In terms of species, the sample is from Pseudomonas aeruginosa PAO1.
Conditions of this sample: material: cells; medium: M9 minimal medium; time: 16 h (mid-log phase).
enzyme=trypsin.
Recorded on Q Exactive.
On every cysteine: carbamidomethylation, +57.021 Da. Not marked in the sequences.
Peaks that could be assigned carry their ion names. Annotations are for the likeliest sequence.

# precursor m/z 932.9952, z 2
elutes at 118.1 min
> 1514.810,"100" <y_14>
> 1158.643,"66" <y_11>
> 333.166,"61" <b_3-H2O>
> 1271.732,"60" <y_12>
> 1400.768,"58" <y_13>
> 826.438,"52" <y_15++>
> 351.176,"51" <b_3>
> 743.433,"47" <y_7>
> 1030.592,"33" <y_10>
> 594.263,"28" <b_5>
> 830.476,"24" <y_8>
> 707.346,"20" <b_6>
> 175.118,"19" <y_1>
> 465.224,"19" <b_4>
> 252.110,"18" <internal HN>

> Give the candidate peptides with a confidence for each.
NVHNELQVTSPSSLLAR
Match probability: 99%

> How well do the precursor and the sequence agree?
The deviation from the calculated m/z of 932.9974 is -2.4 ppm.

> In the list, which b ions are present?
b3, b4, b5 and b6.

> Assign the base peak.
Assignment for m/z 1514.810: y_14, i.e. the last 14 residues (NELQVTSPSSLLAR), charge 1+.